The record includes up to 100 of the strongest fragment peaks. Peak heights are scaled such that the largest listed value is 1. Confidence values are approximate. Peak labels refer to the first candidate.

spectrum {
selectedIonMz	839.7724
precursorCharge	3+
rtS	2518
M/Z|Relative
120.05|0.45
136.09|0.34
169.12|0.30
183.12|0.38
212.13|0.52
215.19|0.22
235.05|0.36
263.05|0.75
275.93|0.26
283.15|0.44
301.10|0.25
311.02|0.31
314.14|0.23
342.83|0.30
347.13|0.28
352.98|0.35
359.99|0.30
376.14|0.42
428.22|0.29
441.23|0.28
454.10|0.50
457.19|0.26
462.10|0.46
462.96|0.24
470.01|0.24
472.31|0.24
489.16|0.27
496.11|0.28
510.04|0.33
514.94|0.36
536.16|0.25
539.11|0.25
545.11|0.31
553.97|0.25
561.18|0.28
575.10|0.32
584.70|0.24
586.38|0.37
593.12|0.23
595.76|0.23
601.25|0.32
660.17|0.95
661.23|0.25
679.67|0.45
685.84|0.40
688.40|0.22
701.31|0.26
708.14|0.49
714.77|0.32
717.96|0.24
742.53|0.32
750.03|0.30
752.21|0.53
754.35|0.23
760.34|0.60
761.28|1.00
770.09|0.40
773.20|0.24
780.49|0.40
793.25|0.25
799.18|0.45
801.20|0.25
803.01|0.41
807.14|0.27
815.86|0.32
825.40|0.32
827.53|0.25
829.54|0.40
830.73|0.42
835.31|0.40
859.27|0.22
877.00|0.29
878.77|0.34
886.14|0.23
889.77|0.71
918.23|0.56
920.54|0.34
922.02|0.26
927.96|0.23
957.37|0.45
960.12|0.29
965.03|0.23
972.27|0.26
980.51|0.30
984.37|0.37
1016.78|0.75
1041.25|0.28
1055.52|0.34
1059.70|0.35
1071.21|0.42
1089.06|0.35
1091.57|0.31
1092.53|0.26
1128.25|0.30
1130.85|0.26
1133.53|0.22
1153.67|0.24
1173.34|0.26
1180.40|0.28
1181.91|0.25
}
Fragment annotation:
F immonium	120.05
a2	235.05
b2	263.05
y2	275.93
y3	347.13
b3	376.14
y4	462.10
y5	561.18
y6	660.17
y6 13C	661.23
y13++	685.84
y7	773.20
b8	918.23
y9	957.37
y22++	1128.25
What it could be:
1) DFIPNMISGATQADVALLVVDATR 0.99
Modified residues: none; Monoisotopic mass: 2516.2945 Da; Explained intensity: 18%; Backbone bonds with an ion: 11 of 23; Organism: Drosophila melanogaster; Neutral mass: 2516.295 Da

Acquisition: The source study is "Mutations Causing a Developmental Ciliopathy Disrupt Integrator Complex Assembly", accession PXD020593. Species listed for the study: Drosophila melanogaster and Homo sapiens. The sample: strain: S2. Digest: trypsin. Run on Orbitrap Fusion. Low-resolution MS/MS; allow 0.5 m/z on fragment masses.